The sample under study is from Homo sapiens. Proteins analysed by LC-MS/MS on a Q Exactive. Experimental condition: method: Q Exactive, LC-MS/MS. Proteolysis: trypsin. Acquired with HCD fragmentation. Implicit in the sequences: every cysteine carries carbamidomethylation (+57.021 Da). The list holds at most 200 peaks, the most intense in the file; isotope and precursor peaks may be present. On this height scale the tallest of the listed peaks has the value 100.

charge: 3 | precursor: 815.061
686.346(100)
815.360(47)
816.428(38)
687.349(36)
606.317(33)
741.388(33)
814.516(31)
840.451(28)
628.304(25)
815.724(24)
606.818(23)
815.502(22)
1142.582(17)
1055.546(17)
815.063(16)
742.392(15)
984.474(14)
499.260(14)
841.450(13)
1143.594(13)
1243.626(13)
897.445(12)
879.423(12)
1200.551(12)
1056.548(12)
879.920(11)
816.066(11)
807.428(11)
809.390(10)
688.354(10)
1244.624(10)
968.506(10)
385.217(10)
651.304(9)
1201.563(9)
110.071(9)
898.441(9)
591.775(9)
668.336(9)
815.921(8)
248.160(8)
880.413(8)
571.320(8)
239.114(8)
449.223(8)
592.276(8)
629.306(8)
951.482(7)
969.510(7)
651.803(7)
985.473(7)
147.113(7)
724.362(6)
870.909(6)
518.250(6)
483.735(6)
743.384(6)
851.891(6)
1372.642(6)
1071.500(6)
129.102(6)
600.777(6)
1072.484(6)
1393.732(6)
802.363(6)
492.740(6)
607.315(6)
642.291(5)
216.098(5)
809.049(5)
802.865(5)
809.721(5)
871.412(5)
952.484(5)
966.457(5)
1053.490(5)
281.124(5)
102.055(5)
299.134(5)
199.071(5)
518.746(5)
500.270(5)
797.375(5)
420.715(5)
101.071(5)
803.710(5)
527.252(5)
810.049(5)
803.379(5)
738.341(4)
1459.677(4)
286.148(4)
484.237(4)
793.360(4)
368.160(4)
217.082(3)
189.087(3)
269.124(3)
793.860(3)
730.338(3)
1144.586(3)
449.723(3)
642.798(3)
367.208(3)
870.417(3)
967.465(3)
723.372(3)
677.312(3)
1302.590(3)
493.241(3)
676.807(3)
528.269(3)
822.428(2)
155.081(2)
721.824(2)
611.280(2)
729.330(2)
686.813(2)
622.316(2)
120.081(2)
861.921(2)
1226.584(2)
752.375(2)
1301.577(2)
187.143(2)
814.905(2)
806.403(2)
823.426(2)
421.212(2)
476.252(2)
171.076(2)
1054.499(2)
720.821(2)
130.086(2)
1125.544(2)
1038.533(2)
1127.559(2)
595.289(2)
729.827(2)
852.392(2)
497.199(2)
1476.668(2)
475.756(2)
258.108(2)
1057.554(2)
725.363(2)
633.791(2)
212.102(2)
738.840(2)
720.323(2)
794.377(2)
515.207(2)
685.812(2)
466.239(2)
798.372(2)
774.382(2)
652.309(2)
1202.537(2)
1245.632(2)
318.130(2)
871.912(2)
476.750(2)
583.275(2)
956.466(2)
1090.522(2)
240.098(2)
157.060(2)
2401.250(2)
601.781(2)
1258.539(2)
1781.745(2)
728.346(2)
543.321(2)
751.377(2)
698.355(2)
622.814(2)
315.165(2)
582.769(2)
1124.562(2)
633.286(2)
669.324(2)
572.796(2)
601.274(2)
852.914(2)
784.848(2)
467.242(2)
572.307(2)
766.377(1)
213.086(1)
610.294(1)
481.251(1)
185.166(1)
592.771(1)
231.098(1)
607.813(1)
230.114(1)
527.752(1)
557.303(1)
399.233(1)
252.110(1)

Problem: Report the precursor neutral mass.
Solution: Taking the proton mass 1.00728 off the m/z and then multiplying by 3 gives 2442.161 Da.

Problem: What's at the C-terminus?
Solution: Lysine, symbol K.

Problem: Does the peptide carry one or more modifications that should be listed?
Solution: Modifications to report: none.

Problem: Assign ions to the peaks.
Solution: {"147.113": "y1 +K", "248.160": "y2 +T", "385.217": "y3 +H", "499.260": "y4 +N", "628.304": "y5 +E", "741.388": "y6 +L", "840.451": "y7 +V", "968.506": "y8 +Q", "1055.546": "y9 +S", "528.269": "y9^2+", "1142.582": "y10 +S", "1243.626": "y11 +T", "622.316": "y11^2+", "1372.642": "y12 +E", "1459.677": "y13 +S", "879.423": "y17^2+", "286.148": "b2 +ER", "399.233": "b3 +L", "571.320": "b5 +TA", "686.346": "b6 +D", "420.715": "b8^2+ +PG", "897.445": "b9 +G", "449.223": "b9^2+", "984.474": "b10 +S", "492.740": "b10^2+", "1071.500": "b11 +S", "1200.551": "b12 +E", "600.777": "b12^2+", "1301.577": "b13 +T", "651.304": "b13^2+", "738.341": "b15^2+ +SS", "802.363": "b16^2+ +Q", "851.891": "b17^2+ +V", "129.102": "y1-H2O", "130.086": "y1-NH3", "367.208": "y3-H2O", "481.251": "y4-H2O", "610.294": "y5-H2O", "611.280": "y5-NH3", "723.372": "y6-H2O", "724.362": "y6-NH3", "951.482": "y8-NH3", "475.756": "y8-H2O^2+", "476.252": "y8-NH3^2+", "1038.533": "y9-NH3", "1124.562": "y10-H2O", "1125.544": "y10-NH3", "1226.584": "y11-NH3", "870.417": "y17-H2O^2+", "870.909": "y17-NH3^2+", "269.124": "b2-NH3", "668.336": "b6-H2O", "669.324": "b6-NH3", "766.377": "b7-NH3", "966.457": "b10-H2O", "483.735": "b10-H2O^2+", "1053.490": "b11-H2O", "527.252": "b11-H2O^2+", "591.775": "b12-H2O^2+", "642.291": "b13-H2O^2+", "685.812": "b14-H2O^2+", "729.330": "b15-H2O^2+", "793.360": "b16-H2O^2+", "102.055": "a1", "543.321": "a5", "809.049": "precursor-H2O^3+", "809.390": "precursor-NH3^3+", "815.063": "precursor^3+", "155.081": "int. PG", "171.076": "int. TS-H2O", "189.087": "int. TS", "199.071": "int. SE-H2O", "212.102": "int. PGG", "213.086": "int. DP", "216.098": "int. SQ", "217.082": "int. SE", "231.098": "int. ET", "239.114": "int. HT", "252.110": "int. NH", "299.134": "int. PGGS", "315.165": "int. SQV", "318.130": "int. SET", "515.207": "int. PGGSSE", "101.071": "Q immonium", "110.071": "H immonium", "421.212": "b8^2+ 13C", "449.723": "b9^2+ 13C", "476.750": "y8-NH3^2+ 13C", "484.237": "b10-H2O^2+ 13C", "493.241": "b10^2+ 13C", "527.752": "b11-H2O^2+ 13C", "592.276": "b12-H2O^2+ 13C", "601.274": "b12^2+ 13C", "601.781": "b12^2+ 13C2", "622.814": "y11^2+ 13C", "629.306": "y5 13C", "642.798": "b13-H2O^2+ 13C", "651.803": "b13^2+ 13C", "652.309": "b13^2+ 13C2", "687.349": "b6 13C", "688.354": "b6 13C2", "725.363": "y6-NH3 13C", "729.827": "b15-H2O^2+ 13C", "738.840": "b15^2+ 13C", "742.392": "y6 13C", "793.860": "b16-H2O^2+ 13C", "802.865": "b16^2+ 13C", "809.721": "precursor-NH3^3+ 13C", "810.049": "precursor-NH3^3+ 13C2", "841.450": "y7 13C", "852.392": "b17^2+ 13C", "871.412": "y17-NH3^2+ 13C", "871.912": "y17-NH3^2+ 13C2", "879.920": "y17^2+ 13C", "898.441": "b9 13C", "952.484": "y8-NH3 13C", "967.465": "b10-H2O 13C", "969.510": "y8 13C", "985.473": "b10 13C", "1054.499": "b11-H2O 13C", "1056.548": "y9 13C", "1057.554": "y9 13C2", "1143.594": "y10 13C", "1201.563": "b12 13C", "1244.624": "y11 13C", "1245.632": "y11 13C2", "1302.590": "b13 13C"}

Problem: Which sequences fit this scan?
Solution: ERLTADPGGSSETSSQVLENHTK
Estimated confidence: near certain